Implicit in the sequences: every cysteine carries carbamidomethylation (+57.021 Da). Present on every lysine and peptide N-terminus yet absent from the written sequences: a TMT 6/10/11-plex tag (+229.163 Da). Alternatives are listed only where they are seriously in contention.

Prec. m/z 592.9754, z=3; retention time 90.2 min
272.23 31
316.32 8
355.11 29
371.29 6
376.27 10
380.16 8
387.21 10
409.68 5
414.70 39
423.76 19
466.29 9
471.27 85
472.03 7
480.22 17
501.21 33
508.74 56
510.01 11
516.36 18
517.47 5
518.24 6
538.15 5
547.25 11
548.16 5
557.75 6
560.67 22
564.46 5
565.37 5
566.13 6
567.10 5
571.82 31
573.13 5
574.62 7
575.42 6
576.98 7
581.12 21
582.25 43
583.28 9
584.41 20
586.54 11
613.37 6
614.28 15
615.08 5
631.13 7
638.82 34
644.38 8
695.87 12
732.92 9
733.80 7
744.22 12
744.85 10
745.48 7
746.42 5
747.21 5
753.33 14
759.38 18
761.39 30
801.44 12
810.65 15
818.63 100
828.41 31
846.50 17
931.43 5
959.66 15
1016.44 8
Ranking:
* SNEAQSIGFLNDPR [99%]
Calculated monoisotopic mass: 1775.9005 Da
Mass error: +2.2 ppm
Intensity explained: 58%
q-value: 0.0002
Stretches of unproven order: S1-Q5, P13-R14
Assignments: y2 = 272.23; y3 = 387.21; y4 = 501.21; y6 = 761.39; y7 = 818.63; y7²⁺ = 409.68; y8 = 931.43; y8²⁺ = 466.29; y9²⁺ = 510.01; b5 = 759.38; b6 = 846.50; b7 = 959.66; b7²⁺ = 480.22; b8 = 1016.44; b8²⁺ = 508.74; b9²⁺ = 582.25; b10²⁺ = 638.82; b11²⁺ = 695.87; b12²⁺ = 753.33; b4-H2O = 613.37; b6-H2O = 828.41; b7-H2O²⁺ = 471.27; y5 or b4-NH3 = 614.28

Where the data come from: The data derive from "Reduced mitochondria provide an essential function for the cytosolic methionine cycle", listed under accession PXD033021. This one is from Paratrimastix pyriformis. Digestion protease: trypsin. How were the spectra acquired? On Orbitrap Fusion, using CID. The fragment scans are low resolution (about ±0.5 m/z).